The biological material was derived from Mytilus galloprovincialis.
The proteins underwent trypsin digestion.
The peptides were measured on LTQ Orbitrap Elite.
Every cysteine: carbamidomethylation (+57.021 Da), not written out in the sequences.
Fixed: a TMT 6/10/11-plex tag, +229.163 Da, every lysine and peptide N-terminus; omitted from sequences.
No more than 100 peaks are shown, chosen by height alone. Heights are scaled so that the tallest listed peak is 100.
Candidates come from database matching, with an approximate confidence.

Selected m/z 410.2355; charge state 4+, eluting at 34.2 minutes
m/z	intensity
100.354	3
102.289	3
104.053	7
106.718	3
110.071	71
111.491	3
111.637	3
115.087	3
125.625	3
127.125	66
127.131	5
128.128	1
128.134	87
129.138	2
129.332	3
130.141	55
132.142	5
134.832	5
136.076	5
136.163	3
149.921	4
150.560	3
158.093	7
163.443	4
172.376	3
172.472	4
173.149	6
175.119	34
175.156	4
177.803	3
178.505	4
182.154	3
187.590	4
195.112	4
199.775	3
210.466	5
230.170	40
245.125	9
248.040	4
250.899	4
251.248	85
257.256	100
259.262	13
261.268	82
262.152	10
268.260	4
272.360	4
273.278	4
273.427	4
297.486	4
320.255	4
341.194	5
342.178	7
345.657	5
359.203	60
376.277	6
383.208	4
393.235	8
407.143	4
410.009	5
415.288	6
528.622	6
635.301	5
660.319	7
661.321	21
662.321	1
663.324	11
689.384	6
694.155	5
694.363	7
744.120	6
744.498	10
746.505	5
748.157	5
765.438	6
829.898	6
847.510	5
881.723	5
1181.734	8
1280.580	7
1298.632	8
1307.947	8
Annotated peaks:
m/z 175.119: y1
m/z 262.152: y2
m/z 359.203: y3
m/z 199.775: y5(3+)
m/z 694.363: y6
m/z 847.510: b3
m/z 158.093: y1-17
m/z 245.125: y2-17
m/z 341.194: y3-18
m/z 342.178: y3-17
m/z 104.053: Imm-M
m/z 110.071: Imm-H
m/z 230.170: cleaved tag
m/z 127.125: reporter
m/z 127.131: reporter
m/z 128.128: reporter
m/z 128.134: reporter
m/z 129.138: reporter
m/z 130.141: reporter
Rank 1: EKMPPTHPSR
Posterior probability: 99%
Modified residues: only the fixed ones; Elemental formula: C66[13C]8H122N18[15N]2O19S; Mass error: +0.2 ppm; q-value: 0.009; Protein match: 14-3-3 protein epsilon (MGAL_10B073787, A0A8B6CCD5); Location: 166-175; Order not fixed by the main ion series: E1-M3, T6-H7